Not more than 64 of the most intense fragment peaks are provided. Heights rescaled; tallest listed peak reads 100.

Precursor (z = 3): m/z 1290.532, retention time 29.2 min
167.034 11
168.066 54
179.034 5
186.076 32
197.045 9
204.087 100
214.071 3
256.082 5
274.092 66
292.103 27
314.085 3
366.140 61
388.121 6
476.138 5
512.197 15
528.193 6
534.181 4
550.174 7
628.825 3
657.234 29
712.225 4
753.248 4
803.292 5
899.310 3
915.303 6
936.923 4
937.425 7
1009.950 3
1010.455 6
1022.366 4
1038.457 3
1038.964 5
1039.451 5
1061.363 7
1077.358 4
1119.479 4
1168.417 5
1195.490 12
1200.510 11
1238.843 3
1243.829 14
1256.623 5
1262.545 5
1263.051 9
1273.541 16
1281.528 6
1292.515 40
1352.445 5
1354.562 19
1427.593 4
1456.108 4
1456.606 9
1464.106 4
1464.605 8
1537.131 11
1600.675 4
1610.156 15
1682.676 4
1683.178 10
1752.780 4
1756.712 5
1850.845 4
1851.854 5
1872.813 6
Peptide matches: no reliable match

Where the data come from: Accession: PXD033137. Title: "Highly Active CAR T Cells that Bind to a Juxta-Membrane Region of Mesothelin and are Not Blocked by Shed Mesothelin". Derived from Homo sapiens. Recorded for this sample: extract: anti-MSLN affinity-purified shed MSLN, trypsin digest; fraction: fraction 4. Digestion was done with trypsin. The instrument in this experiment was Orbitrap Fusion.